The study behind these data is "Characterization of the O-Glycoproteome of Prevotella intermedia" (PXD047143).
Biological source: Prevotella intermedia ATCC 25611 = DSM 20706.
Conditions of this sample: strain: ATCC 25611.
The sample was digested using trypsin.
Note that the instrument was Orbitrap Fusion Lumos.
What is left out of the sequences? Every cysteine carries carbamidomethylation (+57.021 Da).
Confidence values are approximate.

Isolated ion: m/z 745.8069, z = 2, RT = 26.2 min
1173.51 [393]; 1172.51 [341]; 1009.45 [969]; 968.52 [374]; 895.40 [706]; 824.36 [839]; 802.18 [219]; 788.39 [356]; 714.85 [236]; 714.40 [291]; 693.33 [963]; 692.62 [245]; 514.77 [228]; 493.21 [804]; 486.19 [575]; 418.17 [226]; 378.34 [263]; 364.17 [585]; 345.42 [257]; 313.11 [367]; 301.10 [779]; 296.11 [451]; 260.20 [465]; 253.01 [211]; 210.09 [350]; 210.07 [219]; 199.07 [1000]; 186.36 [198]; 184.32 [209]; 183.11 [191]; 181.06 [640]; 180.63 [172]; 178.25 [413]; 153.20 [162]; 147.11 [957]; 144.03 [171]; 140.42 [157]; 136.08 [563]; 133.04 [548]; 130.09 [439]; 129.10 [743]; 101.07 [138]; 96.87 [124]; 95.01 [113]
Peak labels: [(147.11, "y1 +K"), (364.17, "y3 +GC"), (493.21, "y4 +E"), (693.33, "y6 +TV"), (824.36, "y7 +M"), (895.40, "y8 +A"), (1009.45, "y9 +N"), (1172.51, "y10 +Y"), (129.10, "y1-H2O"), (130.09, "y1-NH3"), (301.10, "b3-H2O"), (418.17, "internal NAMT"), (133.04, "immonium C(cam)"), (136.08, "immonium Y"), (1173.51, "y10 M+1")]
Proposed sequence: ASCYNAMTVEGCK (confidence 99%)
Molecular formula: C59H95N17O22S3; Theoretical neutral mass: 1489.6000 Da; Mass error: -0.5 ppm; Cleavages seen: 8 of 12; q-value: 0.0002; Species: Prevotella intermedia; Measured neutral mass: 1489.599 Da; Order taken from the database: A1-C3, T8-V9, G11-C12